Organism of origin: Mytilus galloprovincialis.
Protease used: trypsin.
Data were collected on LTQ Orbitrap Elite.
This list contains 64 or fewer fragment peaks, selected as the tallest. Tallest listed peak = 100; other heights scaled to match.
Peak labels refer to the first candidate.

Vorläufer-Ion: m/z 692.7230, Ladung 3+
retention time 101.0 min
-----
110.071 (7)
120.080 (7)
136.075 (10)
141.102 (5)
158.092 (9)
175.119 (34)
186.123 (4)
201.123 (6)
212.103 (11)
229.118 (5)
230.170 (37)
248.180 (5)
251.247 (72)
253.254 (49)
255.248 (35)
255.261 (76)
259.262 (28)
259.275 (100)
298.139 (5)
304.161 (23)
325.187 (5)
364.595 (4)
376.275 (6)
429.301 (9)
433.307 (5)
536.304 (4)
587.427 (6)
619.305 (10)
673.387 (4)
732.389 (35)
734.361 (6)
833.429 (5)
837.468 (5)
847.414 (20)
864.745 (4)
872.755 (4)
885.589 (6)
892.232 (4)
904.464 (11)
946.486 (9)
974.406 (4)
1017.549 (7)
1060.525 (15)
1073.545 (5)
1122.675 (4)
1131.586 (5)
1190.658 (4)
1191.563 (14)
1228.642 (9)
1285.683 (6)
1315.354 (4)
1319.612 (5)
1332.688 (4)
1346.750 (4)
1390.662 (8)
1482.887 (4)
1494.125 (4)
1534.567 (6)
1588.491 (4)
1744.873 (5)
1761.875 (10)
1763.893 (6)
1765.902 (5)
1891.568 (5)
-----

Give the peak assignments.
158.092,y1-NH3+
175.119,y1+
230.170,tag ion
304.161,y2+
587.427,b1+
619.305,y5+
732.389,y6+
847.414,y7+
885.589,b4+
946.486,y8+
1060.525,y9+
1191.563,y10+
1319.612,y11+
1390.662,y12+

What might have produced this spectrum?
#1 [+229.1629]-K[+229.1629]VAQMNVDLSVEER (confidence 99%)

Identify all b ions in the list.
b1 and b4.